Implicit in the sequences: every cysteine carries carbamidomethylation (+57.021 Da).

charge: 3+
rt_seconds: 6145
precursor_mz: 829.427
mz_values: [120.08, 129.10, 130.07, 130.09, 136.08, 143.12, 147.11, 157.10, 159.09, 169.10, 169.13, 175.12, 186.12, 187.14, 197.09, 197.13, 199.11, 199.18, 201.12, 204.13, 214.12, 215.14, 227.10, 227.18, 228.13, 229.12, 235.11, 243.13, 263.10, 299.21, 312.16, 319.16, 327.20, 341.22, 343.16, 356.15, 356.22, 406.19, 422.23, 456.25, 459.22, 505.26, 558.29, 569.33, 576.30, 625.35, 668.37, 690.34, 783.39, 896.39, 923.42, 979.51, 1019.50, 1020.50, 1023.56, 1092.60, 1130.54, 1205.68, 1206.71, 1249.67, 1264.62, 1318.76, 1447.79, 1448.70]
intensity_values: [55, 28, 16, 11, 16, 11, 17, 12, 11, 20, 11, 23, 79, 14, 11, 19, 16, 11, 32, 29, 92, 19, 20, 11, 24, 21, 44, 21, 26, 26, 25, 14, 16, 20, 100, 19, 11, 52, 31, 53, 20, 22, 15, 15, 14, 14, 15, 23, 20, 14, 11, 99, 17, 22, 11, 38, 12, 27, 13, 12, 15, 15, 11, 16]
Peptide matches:
* VGGILGQGGTSIADIQDTLNAVSDGK 90%
Modified residues: none | Formula: C104H176N30O40 | Monoisotopic mass: 2485.2660 Da | Matched intensity: 35% | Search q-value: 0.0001 | From protein: Nodulation protein E (PANT1444_LOCUS21207, A0A7S0I5H8) | Position in protein: 140-165 | Protein's organism: Phaeocystis antarctica | Neutral mass: 2485.259 Da | Order not shown by the fragments: V1-G2, L5-Q16, D17-L19
Identified fragments: 214.12 b3, 186.12 a3, 406.19 y4, 204.13 y2, 129.10 a2, 299.21 a4, 228.13 internal GGI, 690.34 y7, 505.26 y5, 1020.50 y10 13C, 341.22 internal GGIL, 1019.50 y10, 147.11 y1, 327.20 b4, 558.29 y6-H2O, 319.16 y3, 576.30 y6, 1130.54 y11-NH3, 157.10 b2, 1023.56 b12-NH3, 130.09 y1-NH3

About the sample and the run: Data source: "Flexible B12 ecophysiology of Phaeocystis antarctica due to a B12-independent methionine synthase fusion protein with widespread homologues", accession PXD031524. Source organism: Phaeocystis antarctica. The study examines how the Antarctic haptophyte Phaeocystis antarctica responds to a matrix of iron and vitamin B12 conditions, testing whether it requires B12. Cultures were analysed by label-free shotgun proteomics with proteogenomics, which detected a B12-independent methionine synthase fusion protein (MetE-fusion). Cleaved with trypsin. Acquisition was done on Q Exactive.